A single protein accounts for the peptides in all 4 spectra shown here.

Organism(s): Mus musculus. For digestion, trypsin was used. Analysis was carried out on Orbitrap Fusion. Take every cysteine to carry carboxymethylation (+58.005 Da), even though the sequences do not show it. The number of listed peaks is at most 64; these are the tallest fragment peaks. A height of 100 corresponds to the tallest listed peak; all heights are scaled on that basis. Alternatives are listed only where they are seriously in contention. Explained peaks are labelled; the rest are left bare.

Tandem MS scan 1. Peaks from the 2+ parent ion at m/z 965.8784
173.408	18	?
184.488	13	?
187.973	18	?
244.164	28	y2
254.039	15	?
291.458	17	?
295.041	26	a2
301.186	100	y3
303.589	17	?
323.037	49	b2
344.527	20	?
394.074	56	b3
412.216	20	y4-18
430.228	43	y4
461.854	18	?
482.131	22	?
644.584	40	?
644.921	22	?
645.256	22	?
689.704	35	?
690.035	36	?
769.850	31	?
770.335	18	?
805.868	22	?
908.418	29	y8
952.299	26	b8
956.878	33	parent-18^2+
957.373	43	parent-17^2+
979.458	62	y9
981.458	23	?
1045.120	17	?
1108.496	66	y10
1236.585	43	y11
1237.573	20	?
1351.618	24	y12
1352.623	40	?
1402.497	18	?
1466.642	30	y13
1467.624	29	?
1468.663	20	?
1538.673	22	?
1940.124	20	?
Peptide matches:
#1 CCAADDKEACFAVEGPK [near certain]

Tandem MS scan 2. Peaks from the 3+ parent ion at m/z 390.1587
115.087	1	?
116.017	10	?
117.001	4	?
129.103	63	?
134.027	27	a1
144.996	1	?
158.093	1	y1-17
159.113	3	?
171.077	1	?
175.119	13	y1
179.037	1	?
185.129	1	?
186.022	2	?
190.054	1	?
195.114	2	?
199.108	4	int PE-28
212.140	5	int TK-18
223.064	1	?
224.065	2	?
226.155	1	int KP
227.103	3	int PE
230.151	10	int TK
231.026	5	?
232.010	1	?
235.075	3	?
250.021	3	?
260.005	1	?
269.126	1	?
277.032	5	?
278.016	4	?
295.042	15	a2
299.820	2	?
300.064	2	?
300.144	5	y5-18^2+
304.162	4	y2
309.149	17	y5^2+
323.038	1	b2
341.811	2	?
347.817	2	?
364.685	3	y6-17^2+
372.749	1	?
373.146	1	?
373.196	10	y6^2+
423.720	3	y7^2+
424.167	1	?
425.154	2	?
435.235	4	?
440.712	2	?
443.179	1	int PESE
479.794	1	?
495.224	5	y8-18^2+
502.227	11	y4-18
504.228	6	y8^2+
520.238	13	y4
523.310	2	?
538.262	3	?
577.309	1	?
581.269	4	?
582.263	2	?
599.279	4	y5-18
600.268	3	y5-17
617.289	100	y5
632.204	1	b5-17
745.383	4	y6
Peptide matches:
#1 CCTKPESER [near certain]

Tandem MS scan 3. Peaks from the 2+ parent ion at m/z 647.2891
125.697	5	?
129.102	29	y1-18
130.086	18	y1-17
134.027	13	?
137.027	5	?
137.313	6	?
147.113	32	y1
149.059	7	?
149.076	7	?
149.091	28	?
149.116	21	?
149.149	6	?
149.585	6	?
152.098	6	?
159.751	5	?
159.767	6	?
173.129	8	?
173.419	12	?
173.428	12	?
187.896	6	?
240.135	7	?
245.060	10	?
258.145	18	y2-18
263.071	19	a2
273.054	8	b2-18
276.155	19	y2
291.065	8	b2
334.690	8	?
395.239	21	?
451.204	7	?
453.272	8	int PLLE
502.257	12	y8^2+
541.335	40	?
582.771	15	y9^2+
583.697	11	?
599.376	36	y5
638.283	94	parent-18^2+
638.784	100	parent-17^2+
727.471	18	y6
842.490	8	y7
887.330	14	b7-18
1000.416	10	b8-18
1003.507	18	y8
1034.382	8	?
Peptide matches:
#1 ECCDKPLLEK [near certain]

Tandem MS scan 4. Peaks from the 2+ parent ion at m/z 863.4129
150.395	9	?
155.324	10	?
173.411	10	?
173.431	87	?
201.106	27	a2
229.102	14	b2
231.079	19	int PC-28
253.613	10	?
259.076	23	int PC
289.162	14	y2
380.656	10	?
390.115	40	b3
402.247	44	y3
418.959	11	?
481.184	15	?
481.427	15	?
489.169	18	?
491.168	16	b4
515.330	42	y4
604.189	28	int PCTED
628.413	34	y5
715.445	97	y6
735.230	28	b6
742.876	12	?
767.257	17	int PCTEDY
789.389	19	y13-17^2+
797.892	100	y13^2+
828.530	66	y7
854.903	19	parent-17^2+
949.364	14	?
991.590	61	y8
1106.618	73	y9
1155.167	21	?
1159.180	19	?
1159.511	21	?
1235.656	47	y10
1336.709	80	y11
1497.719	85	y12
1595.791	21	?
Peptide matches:
#1 MPCTEDYLSLILNR [near certain]

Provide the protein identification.
Albumin (ALB, P02769, Bos taurus).

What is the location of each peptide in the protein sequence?
ECCDKPLLEK (300-309), CCTKPESER (460-468), MPCTEDYLSLILNR (469-482), CCAADDKEACFAVEGPK (581-597).

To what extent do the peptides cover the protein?
They account for 50 of the protein's 607 residues (8%).